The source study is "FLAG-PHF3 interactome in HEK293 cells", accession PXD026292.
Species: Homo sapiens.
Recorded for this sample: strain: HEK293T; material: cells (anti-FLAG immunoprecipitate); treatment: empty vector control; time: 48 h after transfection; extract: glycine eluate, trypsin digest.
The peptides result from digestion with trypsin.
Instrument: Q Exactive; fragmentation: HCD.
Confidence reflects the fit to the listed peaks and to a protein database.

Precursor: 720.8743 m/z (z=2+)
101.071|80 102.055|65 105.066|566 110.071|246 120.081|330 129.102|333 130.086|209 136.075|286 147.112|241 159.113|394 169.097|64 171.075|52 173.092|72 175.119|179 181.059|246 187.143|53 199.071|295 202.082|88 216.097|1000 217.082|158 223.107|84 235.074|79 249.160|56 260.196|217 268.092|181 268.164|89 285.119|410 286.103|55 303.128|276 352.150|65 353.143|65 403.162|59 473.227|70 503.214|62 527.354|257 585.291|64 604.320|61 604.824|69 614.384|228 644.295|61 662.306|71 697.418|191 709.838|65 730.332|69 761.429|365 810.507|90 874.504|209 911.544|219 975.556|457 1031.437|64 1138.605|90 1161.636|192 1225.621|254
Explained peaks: 147.112 (y1+ +K); 260.196 (y2+ +L); 527.354 (y5+ +PAV); 614.384 (y6+ +S); 761.429 (y7+ +M[+15.9949]); 874.504 (y8+ +I); 975.556 (y9+ +T); 1138.605 (y10+ +Y); 216.097 (b2+ +SQ); 303.128 (b3+ +S); 129.102 (y1-H2O+); 130.086 (y1-NH3+); 697.418 (y7-CH4SO+); 810.507 (y8-CH4SO+); 604.320 (y11-H2O++); 199.071 (b2-NH3+); 285.119 (b3-H2O+); 286.103 (b3-NH3+); 662.306 (b6-H2O+); 169.097 (internal PA); 235.074 (internal M[+15.9949]S); 268.164 (internal PAV); 352.150 (internal SYT); 403.162 (internal M[+15.9949]SPA); 101.071 (immonium Q); 136.075 (immonium Y); 604.824 (y11-H2O++ M+1)
Candidate sequences:
* SQSYTIM[+15.9949]SPAVLK [99%]
Modifications: oxidation on M7
Calculated mass: 1439.7330 Da
Precursor error: +0.7 ppm
Cleavages seen: 9 of 12
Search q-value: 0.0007
Protein: RNA-binding protein 10 (RBM10, P98175)
Residues: 524-536
Precursor neutral mass: 1439.734 Da
Order not fixed by the main ion series: S1-Q2, P9-V11